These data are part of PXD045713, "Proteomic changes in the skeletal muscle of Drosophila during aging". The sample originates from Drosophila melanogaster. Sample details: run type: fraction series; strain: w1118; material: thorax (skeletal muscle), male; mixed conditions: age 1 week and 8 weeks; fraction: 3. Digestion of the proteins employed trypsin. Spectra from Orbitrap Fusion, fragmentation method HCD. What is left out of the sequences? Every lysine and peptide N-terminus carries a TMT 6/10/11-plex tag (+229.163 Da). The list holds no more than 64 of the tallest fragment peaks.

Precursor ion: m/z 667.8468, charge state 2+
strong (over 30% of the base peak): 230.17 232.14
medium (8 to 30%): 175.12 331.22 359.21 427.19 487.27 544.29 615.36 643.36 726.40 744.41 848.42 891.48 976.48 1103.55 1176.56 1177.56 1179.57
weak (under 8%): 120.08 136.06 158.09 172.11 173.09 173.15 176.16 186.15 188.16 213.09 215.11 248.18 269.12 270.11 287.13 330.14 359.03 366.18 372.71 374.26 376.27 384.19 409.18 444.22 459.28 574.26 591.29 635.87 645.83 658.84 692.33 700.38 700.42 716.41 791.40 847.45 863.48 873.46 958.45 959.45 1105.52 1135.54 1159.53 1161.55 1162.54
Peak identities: {"y1 +R": 175.12, "y2 +G": 232.14, "y4 +PD": 444.22, "y5 +F": 591.29, "y6 +T": 692.33, "y7 +V": 791.40, "y8 +G": 848.42, "y9 +Q": 976.48, "b1 +E": 359.21, "b2 +Q": 487.27, "b3 +G": 544.29, "b4 +V": 643.36, "b5 +T": 744.41, "b6 +F": 891.48, "b8 +PD": 1103.55, "y1-NH3": 158.09, "y2-NH3": 215.11, "y3-NH3": 330.14, "y4-NH3": 427.19, "y5-NH3": 574.26, "y9-NH3": 959.45, "b5-H2O": 726.40, "b6-H2O": 873.46, "a1": 331.22, "a2": 459.28, "a4": 615.36, "a5": 716.41, "a6": 863.48, "p-H2O++": 658.84, "PD internal": 213.09, "PDG internal": 270.11, "imm. F": 120.08, "tag ion": 230.17}
Leading candidate: EQGVTFPDGR
Match probability: 0.99
Molecular formula: C55[13C]4H92N15[15N]O19
Precursor error: -2.9 ppm
Matched intensity: 77%
Taxon: Drosophila melanogaster
Order not fixed by the main ion series: P7-D8